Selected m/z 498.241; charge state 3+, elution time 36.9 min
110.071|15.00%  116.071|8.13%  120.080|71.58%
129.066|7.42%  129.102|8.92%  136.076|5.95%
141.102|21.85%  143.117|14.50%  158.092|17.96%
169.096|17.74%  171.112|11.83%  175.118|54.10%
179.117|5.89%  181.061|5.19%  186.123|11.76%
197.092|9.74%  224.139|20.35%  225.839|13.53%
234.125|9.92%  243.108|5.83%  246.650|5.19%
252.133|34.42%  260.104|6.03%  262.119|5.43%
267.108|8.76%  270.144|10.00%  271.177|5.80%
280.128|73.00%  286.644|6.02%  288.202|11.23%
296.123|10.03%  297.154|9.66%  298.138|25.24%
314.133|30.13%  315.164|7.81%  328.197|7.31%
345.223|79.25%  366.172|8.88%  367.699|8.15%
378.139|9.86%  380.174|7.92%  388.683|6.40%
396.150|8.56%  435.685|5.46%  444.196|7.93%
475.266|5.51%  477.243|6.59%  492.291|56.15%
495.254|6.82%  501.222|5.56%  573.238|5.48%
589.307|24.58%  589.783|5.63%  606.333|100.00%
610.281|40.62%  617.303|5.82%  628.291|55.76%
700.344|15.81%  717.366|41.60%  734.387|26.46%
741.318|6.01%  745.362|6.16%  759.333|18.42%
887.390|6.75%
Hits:
1. (+57.02)-EKPTDMQNFGLR (possible)
2. EK(+57.02)PTDMQNFGLR (unlikely)
Observed mass: 1491.701 Da
Annotated peaks under the best match:
110.071|15.00% [?]  116.071|8.13% [?]  120.080|71.58% [immonium F]
129.066|7.42% [?]  129.102|8.92% [?]  136.076|5.95% [?]
141.102|21.85% [?]  143.117|14.50% [int GL-CO]  158.092|17.96% [y1-NH3]
169.096|17.74% [?]  171.112|11.83% [int GL]  175.118|54.10% [y1]
179.117|5.89% [?]  181.061|5.19% [?]  186.123|11.76% [?]
197.092|9.74% [?]  224.139|20.35% [?]  225.839|13.53% [?]
234.125|9.92% [int NF-CO]  243.108|5.83% [int QN]  246.650|5.19% [y4(2+)]
252.133|34.42% [?]  260.104|6.03% [int MQ]  262.119|5.43% [int NF]
267.108|8.76% [?]  270.144|10.00% [?]  271.177|5.80% [y2-NH3]
280.128|73.00% [?]  286.644|6.02% [?]  288.202|11.23% [y2]
296.123|10.03% [int PTD-H2O]  297.154|9.66% [b2-H2O]  298.138|25.24% [b2-NH3]
314.133|30.13% [int PTD]  315.164|7.81% [b2]  328.197|7.31% [y3-NH3]
345.223|79.25% [y3]  366.172|8.88% [?]  367.699|8.15% [y6(2+)]
378.139|9.86% [?]  380.174|7.92% [b6(2+)]  388.683|6.40% [?]
396.150|8.56% [?]  435.685|5.46% [b7-NH3(2+)]  444.196|7.93% [b7(2+)]
475.266|5.51% [y4-NH3]  477.243|6.59% [?]  492.291|56.15% [y4]
495.254|6.82% [b4-H2O]  501.222|5.56% [b8(2+)]  573.238|5.48% [?]
589.307|24.58% [y5-NH3]  589.783|5.63% [y10(2+)]  606.333|100.00% [y5]
610.281|40.62% [b5-H2O]  617.303|5.82% [?]  628.291|55.76% [b5]
700.344|15.81% [?]  717.366|41.60% [y6-NH3]  734.387|26.46% [y6]
741.318|6.01% [b6-H2O]  745.362|6.16% [?]  759.333|18.42% [b6]
887.390|6.75% [b7]

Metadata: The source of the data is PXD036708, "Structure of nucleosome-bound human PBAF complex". Taxonomy: Homo sapiens. Sample conditions: strain: Expi293F; material: purified recombinant PBAF complex bound to acetylated nucleosome; treatment: DSS cross-linking with ADP-BeF3. The sample was digested using trypsin. These are HCD spectra acquired on Q Exactive.